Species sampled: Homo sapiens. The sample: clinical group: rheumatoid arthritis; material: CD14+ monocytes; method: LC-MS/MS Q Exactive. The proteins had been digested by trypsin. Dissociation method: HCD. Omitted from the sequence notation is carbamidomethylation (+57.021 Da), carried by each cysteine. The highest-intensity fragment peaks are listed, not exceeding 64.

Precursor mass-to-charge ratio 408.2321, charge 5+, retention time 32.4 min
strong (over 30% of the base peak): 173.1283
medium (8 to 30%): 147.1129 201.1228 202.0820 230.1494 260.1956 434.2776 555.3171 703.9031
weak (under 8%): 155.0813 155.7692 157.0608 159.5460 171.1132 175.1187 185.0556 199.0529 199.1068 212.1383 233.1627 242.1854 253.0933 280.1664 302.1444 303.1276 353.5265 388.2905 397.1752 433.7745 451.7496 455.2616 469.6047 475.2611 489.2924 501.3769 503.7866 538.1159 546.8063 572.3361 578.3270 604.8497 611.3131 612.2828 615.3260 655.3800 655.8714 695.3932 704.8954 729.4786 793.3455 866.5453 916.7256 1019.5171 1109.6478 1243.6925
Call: SLSNTKPTVNEHDLLKLK
Probability correct: 0.99
Other candidates: -
Modified residues: none; Molecular formula: C89H153N25O29; Matched intensity: 75%; Organism: Homo sapiens; Precursor neutral mass: 2036.124 Da; Residues whose order the peaks leave open: S1-L2, S3-K6, N10-E11, D13-L14
Peak labels: {"147.1129": "y1", "260.1956": "y2", "388.2905": "y3", "501.3769": "y4", "729.4786": "y6", "866.5453": "y7", "433.7745": "y7++", "1109.6478": "y9", "555.3171": "y9++", "604.8497": "y10++", "655.3800": "y11++", "703.9031": "y12++", "469.6047": "y12+++", "201.1228": "b2", "242.1854": "y2-H2O", "489.2924": "y8-H2O++", "546.8063": "y9-NH3++", "695.3932": "y12-NH3++", "173.1283": "a2", "171.1132": "int PT-CO", "199.1068": "int PT", "202.0820": "int SN", "212.1383": "int TK-H2O", "230.1494": "int TK", "253.0933": "int HD", "303.1276": "int SNT"}